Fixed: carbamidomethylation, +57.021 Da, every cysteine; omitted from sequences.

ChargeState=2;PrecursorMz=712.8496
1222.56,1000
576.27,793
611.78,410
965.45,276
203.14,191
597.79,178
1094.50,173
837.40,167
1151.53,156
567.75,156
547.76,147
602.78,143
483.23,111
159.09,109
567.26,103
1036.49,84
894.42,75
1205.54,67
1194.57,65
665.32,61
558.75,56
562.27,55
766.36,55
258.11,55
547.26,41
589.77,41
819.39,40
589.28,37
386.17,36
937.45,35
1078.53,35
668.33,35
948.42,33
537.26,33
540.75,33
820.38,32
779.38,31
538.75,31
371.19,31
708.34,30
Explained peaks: 203.14 = y2, 537.26 = b5, 665.32 = b6, 766.36 = b7, 837.40 = b8, 965.45 = b9, 483.23 = b9^2+, 1094.50 = b10, 547.76 = b10^2+, 1151.53 = b11, 576.27 = b11^2+, 1222.56 = b12, 611.78 = b12^2+, 668.33 = b13^2+, 1078.53 = y11-H2O, 819.39 = b8-H2O, 820.38 = b8-NH3, 948.42 = b9-NH3, 538.75 = b10-H2O^2+, 567.26 = b11-H2O^2+, 567.75 = b11-NH3^2+, 1205.54 = b12-NH3, 602.78 = b12-H2O^2+, 1194.57 = a12, 258.11 = int(QE), 371.19 = int(EGAI), 386.17 = int(AQEG), 159.09 = imm W
Call: WAAAHQTAQEGAIA
Conf.: 99%
PTMs: none
Intensity explained: 87%
Bond coverage: 9 of 13
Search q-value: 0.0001
Measured neutral mass: 1423.685 Da
Order not fixed by the main ion series: W1-H5

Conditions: The sample was sourced from Ferrimicrobium acidiphilum DSM 19497. The digestion used trypsin. Data were collected with HCD fragmentation on Orbitrap Fusion.